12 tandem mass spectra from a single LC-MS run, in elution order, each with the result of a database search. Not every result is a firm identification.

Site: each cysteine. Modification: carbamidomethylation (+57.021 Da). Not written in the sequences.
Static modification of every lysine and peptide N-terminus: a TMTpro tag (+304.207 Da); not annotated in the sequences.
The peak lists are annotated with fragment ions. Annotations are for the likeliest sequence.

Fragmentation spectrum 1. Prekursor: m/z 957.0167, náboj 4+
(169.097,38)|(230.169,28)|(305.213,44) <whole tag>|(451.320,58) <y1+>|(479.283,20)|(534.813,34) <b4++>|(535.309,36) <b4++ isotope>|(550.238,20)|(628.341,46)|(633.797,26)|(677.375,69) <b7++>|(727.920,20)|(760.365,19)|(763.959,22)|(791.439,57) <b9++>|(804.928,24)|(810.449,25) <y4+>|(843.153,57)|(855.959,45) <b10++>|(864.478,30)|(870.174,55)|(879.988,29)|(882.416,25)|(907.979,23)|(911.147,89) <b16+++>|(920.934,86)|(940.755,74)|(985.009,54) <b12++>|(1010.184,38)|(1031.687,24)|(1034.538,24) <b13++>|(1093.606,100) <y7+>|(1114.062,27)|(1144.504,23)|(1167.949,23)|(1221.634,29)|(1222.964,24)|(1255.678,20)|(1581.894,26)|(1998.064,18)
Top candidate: SKEDGEVVQ[Deamidated]EEEVCAKPSVTEEK at M+1 [80%]; else SKEDGEVVQEEEVCAKPSVTEEK at M+2 [10%]
Either deamidation, or the instrument picked a heavier isotope.

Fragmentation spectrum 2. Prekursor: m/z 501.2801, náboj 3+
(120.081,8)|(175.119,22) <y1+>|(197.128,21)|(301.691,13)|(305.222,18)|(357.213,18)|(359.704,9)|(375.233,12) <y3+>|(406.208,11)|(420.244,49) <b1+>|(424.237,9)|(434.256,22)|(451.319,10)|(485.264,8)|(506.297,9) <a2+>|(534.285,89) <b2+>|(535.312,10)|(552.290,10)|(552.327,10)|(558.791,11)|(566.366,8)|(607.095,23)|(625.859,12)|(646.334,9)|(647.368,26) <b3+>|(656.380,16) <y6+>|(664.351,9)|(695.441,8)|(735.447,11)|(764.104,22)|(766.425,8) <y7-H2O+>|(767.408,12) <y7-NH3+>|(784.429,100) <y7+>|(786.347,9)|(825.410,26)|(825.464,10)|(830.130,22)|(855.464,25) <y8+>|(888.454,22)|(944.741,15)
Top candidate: DNLAQD[Dehydrated]LATVR [75%]; else DNLAQDLAT[Dehydrated]VR [10%]; else anything else [15%]
Too few site-determining ions to place the modification firmly.

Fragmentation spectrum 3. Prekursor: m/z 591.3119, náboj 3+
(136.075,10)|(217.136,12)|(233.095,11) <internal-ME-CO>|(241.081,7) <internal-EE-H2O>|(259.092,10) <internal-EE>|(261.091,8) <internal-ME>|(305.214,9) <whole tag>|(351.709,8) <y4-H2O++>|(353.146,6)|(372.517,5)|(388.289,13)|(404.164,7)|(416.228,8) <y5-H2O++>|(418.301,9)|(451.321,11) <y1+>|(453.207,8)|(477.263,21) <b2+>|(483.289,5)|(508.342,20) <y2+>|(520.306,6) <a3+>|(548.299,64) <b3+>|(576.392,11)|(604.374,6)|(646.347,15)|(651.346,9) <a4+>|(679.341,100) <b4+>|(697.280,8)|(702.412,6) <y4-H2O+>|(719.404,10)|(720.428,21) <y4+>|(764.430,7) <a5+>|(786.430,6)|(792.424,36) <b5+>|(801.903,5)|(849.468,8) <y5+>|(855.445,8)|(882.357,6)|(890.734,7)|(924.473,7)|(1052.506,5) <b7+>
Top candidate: GDAMIMEET[Dehydrated]GK [60%]; else GDAMIMEE[Dehydrated]TGK [25%]
Too few site-determining ions to place the modification firmly.

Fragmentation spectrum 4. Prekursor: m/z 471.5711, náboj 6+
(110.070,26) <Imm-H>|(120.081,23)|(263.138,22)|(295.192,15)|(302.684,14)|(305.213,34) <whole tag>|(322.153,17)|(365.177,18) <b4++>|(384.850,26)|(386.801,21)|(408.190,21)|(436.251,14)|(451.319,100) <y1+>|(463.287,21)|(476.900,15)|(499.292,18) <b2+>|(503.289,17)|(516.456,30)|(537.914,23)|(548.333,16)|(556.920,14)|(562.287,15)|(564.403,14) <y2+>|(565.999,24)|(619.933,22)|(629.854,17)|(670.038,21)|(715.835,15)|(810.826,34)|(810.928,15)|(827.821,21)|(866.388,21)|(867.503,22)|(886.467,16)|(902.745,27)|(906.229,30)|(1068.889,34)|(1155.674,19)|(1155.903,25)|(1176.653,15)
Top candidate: GHDDLGDHYLDCGDLSNALK at M+1 [60%]; else anything else [40%]

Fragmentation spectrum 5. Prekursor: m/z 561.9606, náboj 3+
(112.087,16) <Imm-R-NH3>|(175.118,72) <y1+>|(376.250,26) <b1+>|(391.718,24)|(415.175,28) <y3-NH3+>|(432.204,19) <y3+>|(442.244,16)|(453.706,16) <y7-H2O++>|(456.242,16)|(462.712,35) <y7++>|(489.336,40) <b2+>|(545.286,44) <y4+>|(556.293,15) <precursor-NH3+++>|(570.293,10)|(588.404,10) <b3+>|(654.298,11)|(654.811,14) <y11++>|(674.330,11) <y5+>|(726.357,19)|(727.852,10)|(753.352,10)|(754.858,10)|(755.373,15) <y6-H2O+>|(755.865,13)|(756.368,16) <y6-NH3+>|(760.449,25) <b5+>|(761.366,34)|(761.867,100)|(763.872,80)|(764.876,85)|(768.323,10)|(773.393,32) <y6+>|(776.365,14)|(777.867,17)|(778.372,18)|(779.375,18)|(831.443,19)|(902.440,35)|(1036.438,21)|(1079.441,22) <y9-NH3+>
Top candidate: ALVGDEVELPCR, carrying a sodium ion in place of a proton (+21.982 Da) at an undetermined site [90%]

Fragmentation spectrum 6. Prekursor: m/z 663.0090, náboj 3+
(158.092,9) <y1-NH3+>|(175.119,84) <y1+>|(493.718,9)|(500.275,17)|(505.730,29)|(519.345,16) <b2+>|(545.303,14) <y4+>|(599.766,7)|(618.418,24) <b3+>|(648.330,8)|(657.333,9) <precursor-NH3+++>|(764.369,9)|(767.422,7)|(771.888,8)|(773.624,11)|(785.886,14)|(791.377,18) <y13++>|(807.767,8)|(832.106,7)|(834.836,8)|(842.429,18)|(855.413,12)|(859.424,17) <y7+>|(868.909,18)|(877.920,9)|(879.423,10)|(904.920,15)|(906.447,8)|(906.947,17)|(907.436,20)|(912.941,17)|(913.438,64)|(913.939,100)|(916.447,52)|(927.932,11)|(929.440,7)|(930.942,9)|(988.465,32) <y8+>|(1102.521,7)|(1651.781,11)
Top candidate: TLVMLDEQGEQLER plus a sodium ion in place of a proton (+21.982 Da), site not determined [90%]

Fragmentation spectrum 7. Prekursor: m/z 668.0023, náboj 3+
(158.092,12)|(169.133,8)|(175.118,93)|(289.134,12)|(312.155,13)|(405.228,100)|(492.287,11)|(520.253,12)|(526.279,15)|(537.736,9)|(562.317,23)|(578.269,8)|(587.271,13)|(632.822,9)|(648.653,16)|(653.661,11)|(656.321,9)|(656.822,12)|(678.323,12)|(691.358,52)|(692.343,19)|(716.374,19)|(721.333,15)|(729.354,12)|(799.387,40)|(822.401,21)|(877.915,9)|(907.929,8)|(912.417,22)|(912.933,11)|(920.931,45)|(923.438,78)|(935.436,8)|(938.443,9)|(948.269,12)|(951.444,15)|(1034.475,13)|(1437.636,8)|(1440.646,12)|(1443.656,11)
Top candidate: not identified

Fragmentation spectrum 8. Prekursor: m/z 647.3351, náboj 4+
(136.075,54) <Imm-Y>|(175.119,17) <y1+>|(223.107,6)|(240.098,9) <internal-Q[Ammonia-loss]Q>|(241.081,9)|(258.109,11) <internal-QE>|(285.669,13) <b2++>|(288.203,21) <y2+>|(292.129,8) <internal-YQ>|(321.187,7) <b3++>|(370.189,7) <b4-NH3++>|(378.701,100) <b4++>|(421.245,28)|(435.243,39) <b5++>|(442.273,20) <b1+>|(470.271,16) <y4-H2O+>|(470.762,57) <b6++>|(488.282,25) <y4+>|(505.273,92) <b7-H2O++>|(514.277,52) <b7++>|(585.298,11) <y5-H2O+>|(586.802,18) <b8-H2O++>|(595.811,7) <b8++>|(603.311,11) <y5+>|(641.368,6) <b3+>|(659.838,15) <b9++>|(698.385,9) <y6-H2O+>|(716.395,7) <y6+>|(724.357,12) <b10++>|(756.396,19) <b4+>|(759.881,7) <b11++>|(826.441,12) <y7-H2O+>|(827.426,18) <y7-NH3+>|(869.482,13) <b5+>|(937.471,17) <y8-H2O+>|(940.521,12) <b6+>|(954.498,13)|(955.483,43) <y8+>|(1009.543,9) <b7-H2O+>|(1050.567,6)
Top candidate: HQADIASYQEAIQ[Ammonia-loss]QLDAELR [50%]; else HQADIASYQEAIQQ[Ammonia-loss]LDAELR [25%]; else anything else [25%]
Too few site-determining ions to place the modification firmly.

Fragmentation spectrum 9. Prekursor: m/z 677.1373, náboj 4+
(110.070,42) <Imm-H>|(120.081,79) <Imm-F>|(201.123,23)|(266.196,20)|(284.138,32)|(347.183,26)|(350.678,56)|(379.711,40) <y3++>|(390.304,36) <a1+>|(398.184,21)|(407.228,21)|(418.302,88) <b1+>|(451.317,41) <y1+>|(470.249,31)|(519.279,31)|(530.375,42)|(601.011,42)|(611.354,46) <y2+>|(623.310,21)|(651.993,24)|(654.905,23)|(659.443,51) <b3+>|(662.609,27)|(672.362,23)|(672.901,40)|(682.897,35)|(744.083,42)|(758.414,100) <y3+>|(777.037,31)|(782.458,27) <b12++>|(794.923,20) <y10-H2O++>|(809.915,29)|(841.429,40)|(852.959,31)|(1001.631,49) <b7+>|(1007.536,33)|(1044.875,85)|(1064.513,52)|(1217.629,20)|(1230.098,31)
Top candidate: ILQATGLPQHLSHFVFCK at M+1 [90%]
Matched intensity: 40%; Order not fixed by the main ion series: L2-Q3, A4-L7, P8-S12, H13-V15

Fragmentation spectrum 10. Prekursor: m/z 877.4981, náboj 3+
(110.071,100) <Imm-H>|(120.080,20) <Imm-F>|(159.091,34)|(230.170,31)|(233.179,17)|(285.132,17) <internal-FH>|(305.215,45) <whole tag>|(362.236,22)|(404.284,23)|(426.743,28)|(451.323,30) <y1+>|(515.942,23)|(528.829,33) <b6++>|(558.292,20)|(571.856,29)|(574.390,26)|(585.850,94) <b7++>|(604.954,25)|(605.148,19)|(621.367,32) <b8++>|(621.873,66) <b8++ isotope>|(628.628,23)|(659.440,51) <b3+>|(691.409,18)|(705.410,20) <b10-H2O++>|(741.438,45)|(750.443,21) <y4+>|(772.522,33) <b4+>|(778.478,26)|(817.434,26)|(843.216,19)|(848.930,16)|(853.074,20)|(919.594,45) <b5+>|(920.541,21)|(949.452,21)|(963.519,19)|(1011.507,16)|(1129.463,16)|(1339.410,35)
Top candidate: QLLLFHNAVSAYFAGNQK at M+1 [90%]
Matched intensity: 50%; Order not fixed by the main ion series: Q1-L3, V9-A14, G15-Q17

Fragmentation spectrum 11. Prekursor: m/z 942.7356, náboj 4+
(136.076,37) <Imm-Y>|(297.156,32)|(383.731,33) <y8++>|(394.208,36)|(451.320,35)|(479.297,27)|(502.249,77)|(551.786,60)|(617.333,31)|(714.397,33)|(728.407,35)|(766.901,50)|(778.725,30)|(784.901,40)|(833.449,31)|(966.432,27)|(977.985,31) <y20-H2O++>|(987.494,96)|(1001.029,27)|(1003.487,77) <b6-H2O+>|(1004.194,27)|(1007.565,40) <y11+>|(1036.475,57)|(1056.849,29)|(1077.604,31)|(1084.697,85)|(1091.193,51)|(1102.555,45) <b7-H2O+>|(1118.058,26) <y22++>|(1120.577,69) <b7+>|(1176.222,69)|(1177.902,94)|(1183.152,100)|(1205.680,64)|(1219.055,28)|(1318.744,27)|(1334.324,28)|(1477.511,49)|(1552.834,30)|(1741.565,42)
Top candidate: LEEEESVLVEAVYPPAQLPCSDGPSPGPGLAVR at M+1 [60%]; else anything else [40%]

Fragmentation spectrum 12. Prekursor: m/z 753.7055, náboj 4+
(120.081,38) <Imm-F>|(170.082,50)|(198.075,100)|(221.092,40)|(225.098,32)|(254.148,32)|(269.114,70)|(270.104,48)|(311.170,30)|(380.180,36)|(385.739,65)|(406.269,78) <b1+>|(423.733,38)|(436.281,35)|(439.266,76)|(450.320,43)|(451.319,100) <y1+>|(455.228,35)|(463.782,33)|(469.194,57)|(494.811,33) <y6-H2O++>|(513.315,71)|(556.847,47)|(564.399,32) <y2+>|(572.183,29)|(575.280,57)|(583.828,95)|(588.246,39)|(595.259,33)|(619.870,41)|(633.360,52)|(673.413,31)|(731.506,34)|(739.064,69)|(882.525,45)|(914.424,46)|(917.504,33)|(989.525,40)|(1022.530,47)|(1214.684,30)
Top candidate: TPPGLVGVAAALQPFPALQNISLK at M+1 [60%]; else anything else [40%]

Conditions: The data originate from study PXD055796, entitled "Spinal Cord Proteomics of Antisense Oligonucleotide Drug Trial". In terms of species, the sample is from Homo sapiens. Recorded for this sample: run type: fraction series; material: spinal cord tissue; extract: high-pH reversed-phase peptide fraction; fraction: 57. Digestion protease: trypsin. For these measurements the instrument was Orbitrap Astral and fragmentation was done by HCD.